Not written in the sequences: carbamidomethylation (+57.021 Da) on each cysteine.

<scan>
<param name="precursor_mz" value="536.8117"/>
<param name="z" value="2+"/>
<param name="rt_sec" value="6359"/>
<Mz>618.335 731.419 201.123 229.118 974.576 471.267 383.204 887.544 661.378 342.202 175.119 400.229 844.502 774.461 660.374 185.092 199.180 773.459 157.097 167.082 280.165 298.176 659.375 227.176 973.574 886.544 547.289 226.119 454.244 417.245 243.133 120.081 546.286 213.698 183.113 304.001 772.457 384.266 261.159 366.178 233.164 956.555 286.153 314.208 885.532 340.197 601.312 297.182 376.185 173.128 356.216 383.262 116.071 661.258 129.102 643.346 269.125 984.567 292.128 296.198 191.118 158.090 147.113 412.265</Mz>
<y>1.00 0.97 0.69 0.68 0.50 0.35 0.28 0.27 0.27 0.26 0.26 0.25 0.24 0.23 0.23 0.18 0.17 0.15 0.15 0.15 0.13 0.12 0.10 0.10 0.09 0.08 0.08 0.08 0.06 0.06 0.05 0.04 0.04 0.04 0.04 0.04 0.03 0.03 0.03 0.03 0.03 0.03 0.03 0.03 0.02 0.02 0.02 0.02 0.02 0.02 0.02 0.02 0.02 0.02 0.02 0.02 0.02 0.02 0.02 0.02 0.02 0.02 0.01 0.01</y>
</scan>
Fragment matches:
120.081: immonium F
158.090: y1-NH3
175.119: y1
199.180: int. LI-CO
201.123: a2
226.119: int. PQ
227.176: int. LI
229.118: b2
233.164: int. LF-CO
261.159: int. LF
286.153: y2-NH3
314.208: a3
342.202: b3
383.204: y3-NH3
400.229: y3
454.244: y4-NH3
471.267: y4
601.312: y5-NH3
618.335: y5
731.419: y6
844.502: y7
Rank 1: DLILFAPQR
Probability: 99%
Monoisotopic mass: 1071.6077 Da | Precursor mass error: +1.1 ppm | Explained intensity: 62% | Bond coverage: 6 of 8 | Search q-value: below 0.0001 | Observed mass: 1071.609 Da | Stretches of unproven order: D1-L2, P7-Q8

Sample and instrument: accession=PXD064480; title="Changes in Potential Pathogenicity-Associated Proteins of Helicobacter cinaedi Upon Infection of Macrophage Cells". Organism of origin: Helicobacter cinaedi CCUG 18818 = ATCC BAA-847. The sample: strain: ATCC BAA-847. Digestion was done with trypsin. Which instrument? Q Exactive HF.